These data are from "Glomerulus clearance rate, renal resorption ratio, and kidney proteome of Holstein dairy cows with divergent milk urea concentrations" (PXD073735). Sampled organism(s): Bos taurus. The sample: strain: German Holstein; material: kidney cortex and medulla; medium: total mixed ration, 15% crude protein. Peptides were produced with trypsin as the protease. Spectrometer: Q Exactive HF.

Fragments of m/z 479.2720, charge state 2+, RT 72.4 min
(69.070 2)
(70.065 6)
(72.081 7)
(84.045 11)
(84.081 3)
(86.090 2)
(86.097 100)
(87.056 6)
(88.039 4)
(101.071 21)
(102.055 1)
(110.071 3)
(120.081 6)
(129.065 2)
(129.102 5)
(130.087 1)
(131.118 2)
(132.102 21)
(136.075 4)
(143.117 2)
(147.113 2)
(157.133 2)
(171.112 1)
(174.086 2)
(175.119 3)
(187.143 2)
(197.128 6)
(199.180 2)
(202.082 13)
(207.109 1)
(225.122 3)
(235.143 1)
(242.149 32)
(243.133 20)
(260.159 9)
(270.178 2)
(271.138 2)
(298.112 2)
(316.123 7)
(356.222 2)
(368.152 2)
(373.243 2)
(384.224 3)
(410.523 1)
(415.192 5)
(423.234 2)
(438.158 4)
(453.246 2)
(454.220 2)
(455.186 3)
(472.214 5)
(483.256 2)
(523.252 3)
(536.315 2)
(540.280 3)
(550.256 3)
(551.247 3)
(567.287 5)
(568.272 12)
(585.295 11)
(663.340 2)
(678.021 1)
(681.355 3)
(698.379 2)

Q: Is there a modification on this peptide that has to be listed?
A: None to report.

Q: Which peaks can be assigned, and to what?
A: 132.102 (y1), 260.159 (y2), 373.243 (y3), 202.082 (b2), 316.123 (b3), 415.192 (b4), 472.214 (b5), 585.295 (b6), 698.379 (b7), 242.149 (y2-H2O), 243.133 (y2-NH3), 298.112 (b3-H2O), 455.186 (b5-NH3), 567.287 (b6-H2O), 568.272 (b6-NH3), 681.355 (b7-NH3), 87.056 (a1), 174.086 (a2), 143.117 (int GL-CO), 171.112 (int GL), 270.178 (int VGL), 271.138 (int NVG), 384.224 (int NVGL), 72.081 (imm(V)), 84.045 (imm(Q-NH3)), 86.097 (imm(L/I)), 101.071 (imm(Q))

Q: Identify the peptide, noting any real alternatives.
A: NSNVGLIQL [99%]

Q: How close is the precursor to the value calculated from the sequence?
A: Error in ppm: +0.4 (calculated m/z 479.2718).